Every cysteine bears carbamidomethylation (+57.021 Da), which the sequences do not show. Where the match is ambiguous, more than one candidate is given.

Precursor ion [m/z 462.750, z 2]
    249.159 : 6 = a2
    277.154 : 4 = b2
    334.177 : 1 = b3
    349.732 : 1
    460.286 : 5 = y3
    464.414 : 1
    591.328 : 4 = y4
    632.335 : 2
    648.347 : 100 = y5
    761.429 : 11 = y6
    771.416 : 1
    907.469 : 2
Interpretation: YIGMAK[hydroxyisobutyryl]R
Probability correct: 90%
Competing matches: none close
Modified residues: hydroxyisobutyrylation on K6
Calculated monoisotopic mass: 923.4899 Da
Share of listed intensity explained: 95%
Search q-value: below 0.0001
Species: Mus musculus
Order not shown by the fragments: A5-R7

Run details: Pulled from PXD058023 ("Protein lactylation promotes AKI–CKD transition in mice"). Sample species: Mus musculus. Experimental condition: material: kidney. The digesting enzyme was trypsin. For these measurements the instrument was timsTOF Pro. Fragment m/z values are singly charged equivalents where a charge could be assigned, and as recorded otherwise.